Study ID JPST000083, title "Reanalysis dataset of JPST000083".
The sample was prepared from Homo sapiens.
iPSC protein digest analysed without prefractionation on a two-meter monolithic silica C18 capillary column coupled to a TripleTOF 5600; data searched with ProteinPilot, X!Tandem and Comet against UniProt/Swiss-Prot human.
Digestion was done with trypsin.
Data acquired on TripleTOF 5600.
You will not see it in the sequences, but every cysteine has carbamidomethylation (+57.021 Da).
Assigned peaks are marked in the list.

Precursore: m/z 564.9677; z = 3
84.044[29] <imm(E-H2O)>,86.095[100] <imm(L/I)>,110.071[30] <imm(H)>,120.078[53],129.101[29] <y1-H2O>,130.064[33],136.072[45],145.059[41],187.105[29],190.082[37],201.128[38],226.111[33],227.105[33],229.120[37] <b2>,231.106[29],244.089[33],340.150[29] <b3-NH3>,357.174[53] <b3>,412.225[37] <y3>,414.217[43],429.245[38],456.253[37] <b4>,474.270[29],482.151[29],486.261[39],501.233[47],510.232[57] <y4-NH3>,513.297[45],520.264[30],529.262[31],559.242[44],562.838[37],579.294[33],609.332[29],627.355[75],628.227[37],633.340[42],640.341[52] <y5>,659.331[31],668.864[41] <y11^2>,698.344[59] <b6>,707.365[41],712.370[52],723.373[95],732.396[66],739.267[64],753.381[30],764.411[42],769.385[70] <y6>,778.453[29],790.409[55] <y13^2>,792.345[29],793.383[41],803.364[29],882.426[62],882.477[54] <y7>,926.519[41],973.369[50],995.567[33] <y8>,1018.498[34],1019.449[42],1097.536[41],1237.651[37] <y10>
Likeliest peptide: IDQVNQLLELDHQK
Assignment confidence: 0.99
Modifications: none | Formula: C73H121N21O25 | From protein: COP9 signalosome complex subunit 2 (COPS2, P61201) | Organism: Homo sapiens | Measured neutral mass: 1691.881 Da | Order not fixed by the main ion series: N5-Q6, L10-D11, H12-K14